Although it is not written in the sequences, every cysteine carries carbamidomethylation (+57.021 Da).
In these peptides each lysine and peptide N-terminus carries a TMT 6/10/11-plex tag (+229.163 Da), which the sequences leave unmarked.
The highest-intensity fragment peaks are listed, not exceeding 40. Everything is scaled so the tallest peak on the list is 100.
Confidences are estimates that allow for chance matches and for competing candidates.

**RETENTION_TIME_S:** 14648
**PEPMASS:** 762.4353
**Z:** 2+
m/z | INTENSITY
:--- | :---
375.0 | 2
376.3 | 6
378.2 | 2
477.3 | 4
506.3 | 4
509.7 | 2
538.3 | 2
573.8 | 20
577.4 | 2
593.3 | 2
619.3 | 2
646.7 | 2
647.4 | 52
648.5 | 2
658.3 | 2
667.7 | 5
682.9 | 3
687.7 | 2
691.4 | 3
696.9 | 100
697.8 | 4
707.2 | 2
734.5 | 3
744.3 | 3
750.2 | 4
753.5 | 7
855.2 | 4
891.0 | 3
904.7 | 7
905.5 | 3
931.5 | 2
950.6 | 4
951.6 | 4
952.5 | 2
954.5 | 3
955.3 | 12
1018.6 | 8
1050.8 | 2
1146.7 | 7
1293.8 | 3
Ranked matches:
1) LYSPSQIGAFVL	probable
Modifications: only the fixed ones
Theoretical neutral mass: 1522.8598 Da
Mass error: -2.5 ppm
Explained intensity: 14%
Bonds covered: 4 of 11
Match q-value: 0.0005
Organism: Rattus norvegicus
Termini: one end was not made by the enzyme
Annotation:
| m/z | ion |
|---|---|
| 378.2 | y3 |
| 573.8 | b9++ |
| 593.3 | b3 |
| 753.5 | precursor-H2O++ |
| 905.5 | b6 |
| 1146.7 | b9 |
| 1293.8 | b10 |

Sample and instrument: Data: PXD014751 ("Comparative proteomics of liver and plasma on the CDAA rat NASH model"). Species sampled: Rattus norvegicus. The proteins had been digested by trypsin. Note that the data were acquired on Orbitrap Fusion Lumos with CID fragmentation. Low-resolution MS/MS; allow 0.5 m/z on fragment masses.